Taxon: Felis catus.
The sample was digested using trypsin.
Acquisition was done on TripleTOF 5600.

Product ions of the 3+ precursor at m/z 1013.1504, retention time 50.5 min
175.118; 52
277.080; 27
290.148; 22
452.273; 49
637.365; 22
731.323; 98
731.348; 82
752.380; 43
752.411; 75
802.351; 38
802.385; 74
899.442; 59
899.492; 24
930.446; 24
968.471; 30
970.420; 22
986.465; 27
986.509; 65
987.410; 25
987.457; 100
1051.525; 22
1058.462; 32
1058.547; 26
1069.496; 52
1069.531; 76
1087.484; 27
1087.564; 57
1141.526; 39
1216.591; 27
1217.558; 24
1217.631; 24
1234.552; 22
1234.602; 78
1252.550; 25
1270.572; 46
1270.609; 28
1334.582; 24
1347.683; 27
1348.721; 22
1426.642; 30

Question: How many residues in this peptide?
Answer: A total of 25 residues.

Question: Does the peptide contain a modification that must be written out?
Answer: Yes, the peptide is modified: an iTRAQ 8-plex tag on the N-terminus and oxidation on M15.

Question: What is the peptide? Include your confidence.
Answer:
1. [iTRAQ8plex]-FGQDFSTFLEAGVEM[Oxidation]AGQAPSQEDR [99%]

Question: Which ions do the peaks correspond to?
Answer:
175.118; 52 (y1)
277.080; 27 (?)
290.148; 22 (y2)
452.273; 49 (b1)
637.365; 22 (b3)
731.323; 98 (y6)
731.348; 82 (?)
752.380; 43 (b4)
752.411; 75 (?)
802.351; 38 (?)
802.385; 74 (y7)
899.442; 59 (b5)
899.492; 24 (?)
930.446; 24 (y8)
968.471; 30 (b6-H2O)
970.420; 22 (y9-NH3)
986.465; 27 (?)
986.509; 65 (?)
987.410; 25 (?)
987.457; 100 (y9)
1051.525; 22 (?)
1058.462; 32 (?)
1058.547; 26 (?)
1069.496; 52 (?)
1069.531; 76 (b7-H2O)
1087.484; 27 (?)
1087.564; 57 (?)
1141.526; 39 (y11-CH4SO)
1216.591; 27 (b8-H2O)
1217.558; 24 (b8-NH3)
1217.631; 24 (?)
1234.552; 22 (?)
1234.602; 78 (b8)
1252.550; 25 (?)
1270.572; 46 (?)
1270.609; 28 (?)
1334.582; 24 (y12)
1347.683; 27 (b9)
1348.721; 22 (?)
1426.642; 30 (?)

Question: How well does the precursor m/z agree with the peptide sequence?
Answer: The m/z calculates to 1013.1432, so the error is +7.1 ppm.

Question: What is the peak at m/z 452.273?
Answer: m/z 452.273, ion b1, the first residue (F), charge 1+.